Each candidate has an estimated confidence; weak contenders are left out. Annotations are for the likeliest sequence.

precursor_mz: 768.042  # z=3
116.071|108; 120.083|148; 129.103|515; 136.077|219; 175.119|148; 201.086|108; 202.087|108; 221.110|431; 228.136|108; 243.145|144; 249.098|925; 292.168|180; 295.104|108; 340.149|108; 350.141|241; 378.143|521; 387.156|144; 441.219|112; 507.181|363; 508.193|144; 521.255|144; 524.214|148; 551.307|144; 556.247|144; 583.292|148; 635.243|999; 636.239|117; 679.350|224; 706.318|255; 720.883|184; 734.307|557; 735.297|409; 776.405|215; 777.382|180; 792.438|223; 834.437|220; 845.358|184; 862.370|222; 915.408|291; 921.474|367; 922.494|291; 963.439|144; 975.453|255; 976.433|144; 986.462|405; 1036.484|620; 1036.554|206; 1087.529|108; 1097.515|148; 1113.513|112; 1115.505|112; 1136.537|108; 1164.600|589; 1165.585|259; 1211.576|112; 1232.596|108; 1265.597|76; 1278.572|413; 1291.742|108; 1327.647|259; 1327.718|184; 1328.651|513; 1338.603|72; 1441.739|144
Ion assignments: 175.12 y1 +R; 679.35 y5; 792.44 y6 +L; 921.47 y7 +E; 1164.60 y9 +KD; 1327.65 y10 +Y; 720.88 y11^2 +I; 834.44 y13^2 +VQ; 249.10 b2 +[Gln->pyro-Glu]-QH; 378.14 b3 +E; 507.18 b4 +E; 635.24 b5 +Q; 734.31 b6 +V; 862.37 b7 +Q; 975.45 b8 +I; 776.41 y12-NH3^2; 1087.53 y17-NH3^2; 845.36 b7-NH3; 350.14 a3; 706.32 a6; 228.14 int. QV; 292.17 int. YK; 120.08 immonium F; 136.08 immonium Y
Rank 1: [Gln->pyro-Glu]-QHEEQVQIYKDELQQTFR (very high, 99%)
Mods: cyclisation to pyroglutamate on the N-terminus
Intensity explained: 49%
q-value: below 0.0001

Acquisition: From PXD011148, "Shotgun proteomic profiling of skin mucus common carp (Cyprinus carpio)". Taxonomy: Cyprinus carpio. The sample: material: skin mucus; treatment: Ichthyophthirius multifiliis exposure by cohabitation; time: 9 days post-exposure; group: exposed 9 days. Digestion was done with trypsin. The peptides were measured on TripleTOF 5600.